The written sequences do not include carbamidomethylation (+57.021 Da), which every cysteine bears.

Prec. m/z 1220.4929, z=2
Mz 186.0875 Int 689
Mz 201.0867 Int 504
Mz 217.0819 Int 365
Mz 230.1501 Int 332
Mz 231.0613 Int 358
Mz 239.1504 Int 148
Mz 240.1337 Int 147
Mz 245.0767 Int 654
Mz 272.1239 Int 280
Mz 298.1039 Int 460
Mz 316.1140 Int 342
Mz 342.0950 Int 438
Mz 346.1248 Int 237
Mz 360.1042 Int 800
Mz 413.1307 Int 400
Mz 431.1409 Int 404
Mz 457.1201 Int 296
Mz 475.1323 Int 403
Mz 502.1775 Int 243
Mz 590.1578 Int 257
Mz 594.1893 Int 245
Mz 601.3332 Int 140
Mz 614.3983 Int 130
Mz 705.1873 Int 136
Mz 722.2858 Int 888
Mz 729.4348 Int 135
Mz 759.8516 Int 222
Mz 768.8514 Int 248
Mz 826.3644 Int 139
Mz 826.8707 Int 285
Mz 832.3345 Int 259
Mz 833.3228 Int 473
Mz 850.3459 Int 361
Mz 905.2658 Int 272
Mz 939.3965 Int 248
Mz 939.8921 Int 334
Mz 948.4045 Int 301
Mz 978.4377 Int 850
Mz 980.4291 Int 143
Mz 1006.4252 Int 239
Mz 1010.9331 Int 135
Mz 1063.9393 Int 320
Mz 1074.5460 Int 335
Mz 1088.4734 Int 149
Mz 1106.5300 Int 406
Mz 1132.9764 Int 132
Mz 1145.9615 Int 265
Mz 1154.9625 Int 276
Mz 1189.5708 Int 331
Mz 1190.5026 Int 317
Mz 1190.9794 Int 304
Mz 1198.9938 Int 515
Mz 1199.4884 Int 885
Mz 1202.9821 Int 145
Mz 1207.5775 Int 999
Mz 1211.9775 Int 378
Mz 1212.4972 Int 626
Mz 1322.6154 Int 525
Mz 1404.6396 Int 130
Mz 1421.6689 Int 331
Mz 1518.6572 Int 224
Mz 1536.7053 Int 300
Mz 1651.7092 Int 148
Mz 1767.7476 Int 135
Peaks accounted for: y5 = 594.1893 | y6 = 722.2858 | y7 = 850.3459 | y8 = 978.4377 | y9 = 1106.5300 | y10 = 1207.5775 | y11 = 1322.6154 | y12 = 1421.6689 | y13 = 1536.7053 | y13^2+ = 768.8514 | y14 = 1651.7092 | y14^2+ = 826.3644 | y16^2+ = 948.4045 | b2 = 186.0875 | y2-H2O = 231.0613 | y3-H2O = 360.1042 | y4-H2O = 475.1323 | y7-H2O = 832.3345 | y7-NH3 = 833.3228 | y10-H2O = 1189.5708 | y12-NH3 = 1404.6396 | y13-H2O^2+ = 759.8516 | y16-H2O^2+ = 939.3965 | y16-NH3^2+ = 939.8921 | y20-NH3^2+ = 1154.9625 | p-NH3^2+ = 1211.9775 | internal AE = 201.0867 | internal DT = 217.0819 | internal TK = 230.1501 | internal ED = 245.0767 | internal AED-H2O = 298.1039 | internal AED = 316.1140 | internal TDE = 346.1248 | internal AEDD = 431.1409
Top hit: [Carbamyl]-AAEDDEDDDVDTKKQKTDEDD, very strong
PTMs: carbamylation on the N-terminus | Error: +1.3 ppm | Cleavages seen: 12 of 20 | Protein match: Prothymosin alpha (PTMA, P06454) | Protein's organism: Homo sapiens | Observed mass: 2438.971 Da | Stretches of unproven order: A1-A2, E3-D5, E6-D7, T17-D21

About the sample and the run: Sample source (organism): Homo sapiens. The sample: material: lung tissue; clinical group: lung squamous cell carcinoma tumor; method: label-free LC-MS/MS, Q Exactive, basic reversed-phase fractionation; fraction: bRPLC fraction 03. Fragmentation used: HCD.